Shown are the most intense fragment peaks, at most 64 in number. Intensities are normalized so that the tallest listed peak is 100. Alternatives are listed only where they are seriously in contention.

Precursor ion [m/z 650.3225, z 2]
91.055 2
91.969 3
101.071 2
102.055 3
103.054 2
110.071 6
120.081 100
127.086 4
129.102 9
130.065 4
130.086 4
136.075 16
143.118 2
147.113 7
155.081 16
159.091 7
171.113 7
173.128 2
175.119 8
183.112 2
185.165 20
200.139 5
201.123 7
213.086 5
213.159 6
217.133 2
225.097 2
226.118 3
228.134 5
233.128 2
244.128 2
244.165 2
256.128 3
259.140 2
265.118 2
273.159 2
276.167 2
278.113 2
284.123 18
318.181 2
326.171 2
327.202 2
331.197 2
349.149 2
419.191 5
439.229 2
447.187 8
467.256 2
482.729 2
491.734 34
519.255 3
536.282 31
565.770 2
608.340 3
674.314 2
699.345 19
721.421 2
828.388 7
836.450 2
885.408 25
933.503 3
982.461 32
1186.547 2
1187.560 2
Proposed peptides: {"LGFPGEYPYTR": "99%"}
Mass error: +0.7 ppm
Share of listed intensity explained: 70%
Cleavages seen: 10 of 10
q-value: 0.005
Peptide ends: one end was not made by the enzyme
Stretches of unproven order: none
Interpreted peaks:
120.081 immonium F
491.734 y8++
982.461 y8+
536.282 y4+
885.408 y7+
699.345 y5+
284.123 internal-PGE
155.081 internal-PG
136.075 immonium Y
175.119 y1+
447.187 internal-PGEY
828.388 y6+
171.113 b2+
127.086 internal-PG-CO
519.255 y4-NH3+
102.055 immonium E
318.181 b3+
439.229 y3+
1187.560 y10+ M+1
276.167 y2+
265.118 internal-YT
143.118 a2+
482.729 y8-H2O++
1186.547 y10+
259.140 y2-NH3+

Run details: Digestion: trypsin. Peptides were fragmented with HCD and the spectra were recorded on Q Exactive.